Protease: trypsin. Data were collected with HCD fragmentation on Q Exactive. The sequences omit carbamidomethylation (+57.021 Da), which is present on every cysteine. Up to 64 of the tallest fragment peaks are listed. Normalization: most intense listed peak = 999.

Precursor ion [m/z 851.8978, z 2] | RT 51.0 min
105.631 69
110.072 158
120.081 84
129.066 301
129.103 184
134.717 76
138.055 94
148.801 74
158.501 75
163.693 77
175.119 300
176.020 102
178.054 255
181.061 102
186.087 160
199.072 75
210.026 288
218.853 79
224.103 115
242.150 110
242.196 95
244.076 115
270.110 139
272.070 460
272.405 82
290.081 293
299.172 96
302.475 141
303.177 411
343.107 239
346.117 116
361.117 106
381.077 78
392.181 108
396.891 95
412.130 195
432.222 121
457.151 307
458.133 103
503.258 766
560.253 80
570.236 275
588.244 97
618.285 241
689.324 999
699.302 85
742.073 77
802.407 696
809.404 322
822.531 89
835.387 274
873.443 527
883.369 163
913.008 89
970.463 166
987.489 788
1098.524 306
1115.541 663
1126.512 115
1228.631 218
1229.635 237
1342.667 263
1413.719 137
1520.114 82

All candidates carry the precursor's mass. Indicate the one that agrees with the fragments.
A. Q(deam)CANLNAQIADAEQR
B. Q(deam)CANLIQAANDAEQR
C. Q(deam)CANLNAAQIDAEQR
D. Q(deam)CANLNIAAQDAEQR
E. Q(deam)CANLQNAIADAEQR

Option E. The counts of b and y ions that match are 14 for A, 12 for B, 12 for C, 12 for D and 16 for E.

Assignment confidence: high
Explained peaks: y6 = 689.324 | y9 = 987.489 | y4 = 503.258 | y7 = 802.407 | y10 = 1115.541 | y8 = 873.443 | b2-H2O = 272.070 | y2 = 303.177 | b4-H2O = 457.151 | y10-NH3 = 1098.524 | y1 = 175.119 | b2 = 290.081 | b5-H2O = 570.236 | y12 = 1342.667 | y5 = 618.285 | b3-H2O = 343.107 | y11 isotope = 1229.635 | y11 = 1228.631 | y9-NH3 = 970.463 | b8-H2O = 883.369 | internal AN = 186.087 | y13 = 1413.719 | y3 = 432.222 | internal CAN = 346.117 | internal LQ = 242.150 | b3 = 361.117 | b4-NH3 = 458.133 | b5 = 588.244 | internal ANL = 299.172 | a5 = 560.253